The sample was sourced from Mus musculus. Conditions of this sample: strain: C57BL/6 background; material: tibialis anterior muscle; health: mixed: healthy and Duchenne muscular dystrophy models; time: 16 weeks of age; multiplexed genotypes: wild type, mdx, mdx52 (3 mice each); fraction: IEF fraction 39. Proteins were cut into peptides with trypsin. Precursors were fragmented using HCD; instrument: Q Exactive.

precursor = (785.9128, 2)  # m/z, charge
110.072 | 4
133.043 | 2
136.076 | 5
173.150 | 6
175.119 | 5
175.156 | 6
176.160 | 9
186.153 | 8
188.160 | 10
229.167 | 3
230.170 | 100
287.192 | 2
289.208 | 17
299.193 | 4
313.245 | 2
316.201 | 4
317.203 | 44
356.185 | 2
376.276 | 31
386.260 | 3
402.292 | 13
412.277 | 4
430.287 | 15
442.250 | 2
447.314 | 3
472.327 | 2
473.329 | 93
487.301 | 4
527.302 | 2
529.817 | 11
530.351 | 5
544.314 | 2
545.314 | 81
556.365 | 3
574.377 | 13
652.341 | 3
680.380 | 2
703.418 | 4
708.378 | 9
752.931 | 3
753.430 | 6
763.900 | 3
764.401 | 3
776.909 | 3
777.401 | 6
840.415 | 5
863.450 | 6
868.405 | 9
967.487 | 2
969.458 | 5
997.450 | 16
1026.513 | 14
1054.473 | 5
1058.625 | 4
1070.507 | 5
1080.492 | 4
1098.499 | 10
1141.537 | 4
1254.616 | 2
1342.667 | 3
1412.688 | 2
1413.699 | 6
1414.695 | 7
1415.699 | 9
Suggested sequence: (tmt)-SIN(deam)YC(cam)ETPK(tmt)
ID confidence: 99%
Modifications: a TMT 6/10/11-plex tag on the N-terminus, deamidation on N3, carbamidomethylation on C5 and a TMT 6/10/11-plex tag on K9; Molecular formula: C63[13C]8H113N13[15N]2O22S; Calculated monoisotopic mass: 1569.8114 Da; Precursor mass error: -0.3 ppm; Explained intensity: 78%; Cleavages seen: 8 of 8; Order not fixed by the main ion series: none
Peak identities: 133.04: imm C(cam), 136.08: imm Y, 230.17: tag ion, 289.21: a1, 317.20: b1, 376.28: y1, 402.29: a2, 412.28: b2-H2O, 430.29: b2, 473.33: y2, 527.30: b3-H2O, 545.31: b3, 556.37: y3-H2O, 574.38: y3, 680.38: a4, 703.42: y4, 708.38: b4, 776.91: parent-H2O++, 777.40: parent-NH3++, 840.42: a5, 863.45: y5, 868.41: b5, 969.46: a6, 997.45: b6, 1026.51: y6, 1070.51: a7, 1080.49: b7-H2O, 1098.50: b7, 1141.54: y7, 1254.62: y8